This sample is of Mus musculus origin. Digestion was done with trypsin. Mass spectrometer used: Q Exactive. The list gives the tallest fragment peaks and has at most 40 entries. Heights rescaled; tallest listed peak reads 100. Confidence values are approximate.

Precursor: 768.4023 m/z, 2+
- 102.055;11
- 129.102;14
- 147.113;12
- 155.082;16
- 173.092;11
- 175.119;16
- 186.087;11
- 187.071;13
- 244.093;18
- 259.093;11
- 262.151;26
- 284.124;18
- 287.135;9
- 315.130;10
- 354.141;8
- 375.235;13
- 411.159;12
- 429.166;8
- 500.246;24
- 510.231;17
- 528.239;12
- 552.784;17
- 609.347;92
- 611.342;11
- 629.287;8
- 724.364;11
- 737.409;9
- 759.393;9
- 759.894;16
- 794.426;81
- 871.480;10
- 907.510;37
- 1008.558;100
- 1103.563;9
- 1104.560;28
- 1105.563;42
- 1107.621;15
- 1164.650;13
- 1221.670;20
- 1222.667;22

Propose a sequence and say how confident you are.
AGGEGGVTLGQPHLSR
Conf.: 0.99

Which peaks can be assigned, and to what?
175.119 [y1+] | 262.151 [y2+] | 375.235 [y3+] | 609.347 [y5+] | 737.409 [y6+] | 794.426 [y7+] | 907.510 [y8+] | 1008.558 [y9+] | 1107.621 [y10+] | 1164.650 [y11+] | 1221.670 [y12+] | 611.342 [y12++] | 186.087 [b3+] | 315.130 [b4+] | 528.239 [b7+] | 629.287 [b8+] | 354.141 [b5-H2O+] | 411.159 [b6-H2O+] | 510.231 [b7-H2O+] | 724.364 [b9-H2O+] | 287.135 [a4+] | 500.246 [a7+] | 759.393 [prec-H2O++] | 187.071 [int GE] | 244.093 [int GGE] | 102.055 [immonium E] | 1222.667 [y12+ isotope]